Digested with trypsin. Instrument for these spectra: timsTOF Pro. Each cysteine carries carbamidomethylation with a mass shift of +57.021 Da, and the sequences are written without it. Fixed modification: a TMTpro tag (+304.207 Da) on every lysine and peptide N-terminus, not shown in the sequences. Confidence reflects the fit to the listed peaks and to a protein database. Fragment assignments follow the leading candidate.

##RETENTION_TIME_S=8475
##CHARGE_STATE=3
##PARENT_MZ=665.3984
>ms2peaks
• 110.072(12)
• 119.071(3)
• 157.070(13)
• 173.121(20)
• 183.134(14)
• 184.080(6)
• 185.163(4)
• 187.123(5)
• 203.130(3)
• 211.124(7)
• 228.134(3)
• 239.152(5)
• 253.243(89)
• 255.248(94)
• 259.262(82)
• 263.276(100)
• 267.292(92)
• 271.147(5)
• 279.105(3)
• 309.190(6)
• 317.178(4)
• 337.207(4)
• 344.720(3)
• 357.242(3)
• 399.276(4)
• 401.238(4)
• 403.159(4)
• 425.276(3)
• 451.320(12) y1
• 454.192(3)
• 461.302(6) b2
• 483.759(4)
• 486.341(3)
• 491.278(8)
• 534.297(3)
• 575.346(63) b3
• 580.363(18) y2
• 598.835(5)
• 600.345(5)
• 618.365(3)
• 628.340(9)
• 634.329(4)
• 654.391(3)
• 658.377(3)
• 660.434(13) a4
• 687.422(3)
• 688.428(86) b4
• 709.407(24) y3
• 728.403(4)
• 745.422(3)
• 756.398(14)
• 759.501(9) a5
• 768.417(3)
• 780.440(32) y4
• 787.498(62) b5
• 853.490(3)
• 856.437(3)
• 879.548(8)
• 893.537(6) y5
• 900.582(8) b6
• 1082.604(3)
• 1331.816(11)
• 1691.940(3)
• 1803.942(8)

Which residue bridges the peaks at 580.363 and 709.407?
Subtraction gives 129.044, which matches the residue mass of glutamate (E) (129.043).

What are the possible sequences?
* GVNLVLNSLAEEK (confident)

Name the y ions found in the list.
y1, y2, y3, y4 and y5.

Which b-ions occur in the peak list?
b2, b3, b4, b5 and b6.

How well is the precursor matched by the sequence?
Calc. m/z 665.3974, error +1.4 ppm.